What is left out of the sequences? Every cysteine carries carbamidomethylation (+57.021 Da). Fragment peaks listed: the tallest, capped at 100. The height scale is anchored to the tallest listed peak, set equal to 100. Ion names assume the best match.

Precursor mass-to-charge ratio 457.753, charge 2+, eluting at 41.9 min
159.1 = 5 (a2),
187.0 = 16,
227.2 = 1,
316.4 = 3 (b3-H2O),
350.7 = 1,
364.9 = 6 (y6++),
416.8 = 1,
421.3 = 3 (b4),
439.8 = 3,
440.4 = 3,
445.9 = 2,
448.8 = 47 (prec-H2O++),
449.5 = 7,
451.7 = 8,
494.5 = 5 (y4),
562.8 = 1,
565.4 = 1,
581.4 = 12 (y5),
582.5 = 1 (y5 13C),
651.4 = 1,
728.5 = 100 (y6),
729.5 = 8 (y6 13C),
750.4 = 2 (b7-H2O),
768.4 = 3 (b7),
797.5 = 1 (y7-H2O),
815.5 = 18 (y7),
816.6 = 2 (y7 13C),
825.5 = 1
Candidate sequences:
  VSFSSFLK (confidence 0.99)
Mods: none | Formula: C44H67N9O12 | Monoisotopic mass: 913.4909 Da | Matched intensity: 82% | Bonds covered: 5 of 7 | Precursor neutral mass: 913.491 Da | Order taken from the database: S5-L7

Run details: Conditions of this sample: organism: Glycine max (soybean). The sample was digested using trypsin. The peptides were measured on LTQ Orbitrap. Fragments were measured at unit resolution, so match them within 0.5 m/z.